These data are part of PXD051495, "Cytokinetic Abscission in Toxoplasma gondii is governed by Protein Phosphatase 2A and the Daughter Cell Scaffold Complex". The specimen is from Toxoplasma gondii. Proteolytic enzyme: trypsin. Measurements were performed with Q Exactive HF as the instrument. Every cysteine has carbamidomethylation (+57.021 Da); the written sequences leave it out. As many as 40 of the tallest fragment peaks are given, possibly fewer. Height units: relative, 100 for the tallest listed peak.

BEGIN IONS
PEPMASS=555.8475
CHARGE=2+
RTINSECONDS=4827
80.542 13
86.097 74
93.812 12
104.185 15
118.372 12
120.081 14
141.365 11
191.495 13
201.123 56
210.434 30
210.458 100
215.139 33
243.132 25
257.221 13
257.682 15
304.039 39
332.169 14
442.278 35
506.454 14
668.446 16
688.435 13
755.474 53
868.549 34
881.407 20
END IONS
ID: ELLSLLAVPR (prob. 0.90)
Modified residues: none
Error: -0.4 ppm
Matched intensity: 48%
Bonds covered: 4 of 9
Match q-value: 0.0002
Source protein: Uncharacterized protein (TGME49_268790, S8F481)
Organism: Toxoplasma gondii
Neutral mass: 1109.680 Da
Peak identities: 86.097 is imm L/I, 201.123 is LS internal, 755.474 is y7, 442.278 is y4, 868.549 is y8, 215.139 is a2, 243.132 is b2, 668.446 is y6